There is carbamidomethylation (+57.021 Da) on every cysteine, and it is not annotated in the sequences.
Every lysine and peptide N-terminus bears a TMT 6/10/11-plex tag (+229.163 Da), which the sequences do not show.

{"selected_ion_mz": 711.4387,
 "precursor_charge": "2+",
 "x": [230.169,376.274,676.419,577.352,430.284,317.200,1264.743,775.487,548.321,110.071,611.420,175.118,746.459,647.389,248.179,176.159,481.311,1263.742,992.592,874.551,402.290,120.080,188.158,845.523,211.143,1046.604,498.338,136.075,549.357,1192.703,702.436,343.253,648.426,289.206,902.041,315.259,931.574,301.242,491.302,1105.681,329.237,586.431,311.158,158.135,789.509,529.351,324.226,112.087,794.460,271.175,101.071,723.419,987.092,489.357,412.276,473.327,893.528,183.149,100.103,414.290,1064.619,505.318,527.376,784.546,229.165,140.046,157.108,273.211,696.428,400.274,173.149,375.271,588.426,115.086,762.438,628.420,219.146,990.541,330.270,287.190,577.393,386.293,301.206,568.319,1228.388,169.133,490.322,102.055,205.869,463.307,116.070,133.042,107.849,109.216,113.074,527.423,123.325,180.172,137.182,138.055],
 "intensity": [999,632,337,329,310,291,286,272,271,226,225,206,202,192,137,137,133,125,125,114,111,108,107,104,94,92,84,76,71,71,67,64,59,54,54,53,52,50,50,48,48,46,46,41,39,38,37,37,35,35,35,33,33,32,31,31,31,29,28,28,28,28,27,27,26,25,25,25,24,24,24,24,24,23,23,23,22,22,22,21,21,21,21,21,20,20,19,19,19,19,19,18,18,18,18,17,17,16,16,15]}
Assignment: SLFVVVGDK - 0.99
Mods: only the fixed ones
Molecular formula: C61[13C]8H114N12[15N]2O17
Calculated monoisotopic mass: 1420.8695 Da
Intensity explained: 57%
Bonds covered: 8 of 8
Organism: Nematostella vectensis
Precursor neutral mass: 1420.863 Da
Order not shown by the fragments: none
Peaks accounted for: immonium F = 120.08, cleaved tag = 230.17, a1 = 289.21, b1 = 317.20, y1 = 376.27, a2 = 402.29, b2-H2O = 412.28, b2 = 430.28, y2 = 491.30, y3 = 548.32, a3 = 549.36, b3 = 577.35, y4 = 647.39, a4 = 648.43, b4 = 676.42, prec-H2O²⁺ = 702.44, y5 = 746.46, b5 = 775.49, y6 = 845.52, b6 = 874.55, b7 = 931.57, y7 = 992.59, b8 = 1046.60, y8 = 1105.68

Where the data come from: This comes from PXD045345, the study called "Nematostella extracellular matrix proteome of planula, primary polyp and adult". Organism of origin: Nematostella vectensis. Experimental condition: material: decellularized mesoglea (extracellular matrix). The enzyme used for digestion was trypsin. Note that the instrument was Q Exactive.